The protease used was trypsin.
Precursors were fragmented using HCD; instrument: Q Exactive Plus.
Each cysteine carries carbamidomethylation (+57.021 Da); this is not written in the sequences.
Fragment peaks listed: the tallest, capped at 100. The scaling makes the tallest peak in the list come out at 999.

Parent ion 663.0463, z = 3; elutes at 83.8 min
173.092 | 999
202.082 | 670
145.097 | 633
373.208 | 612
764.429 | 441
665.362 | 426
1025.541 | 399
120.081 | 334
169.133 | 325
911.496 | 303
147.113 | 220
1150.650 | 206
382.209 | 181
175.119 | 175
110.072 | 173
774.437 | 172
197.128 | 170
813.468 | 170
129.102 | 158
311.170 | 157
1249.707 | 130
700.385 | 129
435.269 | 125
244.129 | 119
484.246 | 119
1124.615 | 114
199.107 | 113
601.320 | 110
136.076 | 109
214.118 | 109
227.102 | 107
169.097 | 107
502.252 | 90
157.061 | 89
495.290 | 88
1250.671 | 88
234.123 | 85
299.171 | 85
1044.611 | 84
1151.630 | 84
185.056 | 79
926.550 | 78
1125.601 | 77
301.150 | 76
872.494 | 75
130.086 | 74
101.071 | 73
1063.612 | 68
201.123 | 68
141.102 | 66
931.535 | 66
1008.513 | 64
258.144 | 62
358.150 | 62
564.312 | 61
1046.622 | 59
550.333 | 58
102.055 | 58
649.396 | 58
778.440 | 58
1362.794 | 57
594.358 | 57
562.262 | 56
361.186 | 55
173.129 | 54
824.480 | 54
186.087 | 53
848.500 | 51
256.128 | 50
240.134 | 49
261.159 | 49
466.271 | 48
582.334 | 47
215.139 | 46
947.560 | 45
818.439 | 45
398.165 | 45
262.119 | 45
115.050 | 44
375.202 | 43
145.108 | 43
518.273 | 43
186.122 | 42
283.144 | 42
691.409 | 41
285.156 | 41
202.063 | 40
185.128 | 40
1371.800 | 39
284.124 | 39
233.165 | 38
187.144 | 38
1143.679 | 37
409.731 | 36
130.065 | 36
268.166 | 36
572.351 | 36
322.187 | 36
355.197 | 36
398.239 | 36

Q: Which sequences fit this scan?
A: TAAPVNALVSHLLVVEPEK
Certainty: 99%

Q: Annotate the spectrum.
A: 147.113 -> y1; 373.208 -> y3; 502.252 -> y4; 601.320 -> y5; 700.385 -> y6; 813.468 -> y7; 926.550 -> y8; 1063.612 -> y9; 1150.650 -> y10; 1249.707 -> y11; 1362.794 -> y12; 774.437 -> y14^2+; 872.494 -> y16^2+; 173.092 -> b2; 244.129 -> b3; 129.102 -> y1-18; 130.086 -> y1-17; 258.144 -> y2-18; 355.197 -> y3-18; 484.246 -> y4-18; 398.239 -> y7-18^2+; 145.097 -> a2; 240.134 -> int. AAP; 268.166 -> int. APV; 285.156 -> int. VNA; 299.171 -> int. NAL; 311.170 -> int. PVN; 382.209 -> int. APVN; 495.290 -> int. PVNAL; 594.358 -> int. PVNALV; 102.055 -> E immonium; 110.072 -> H immonium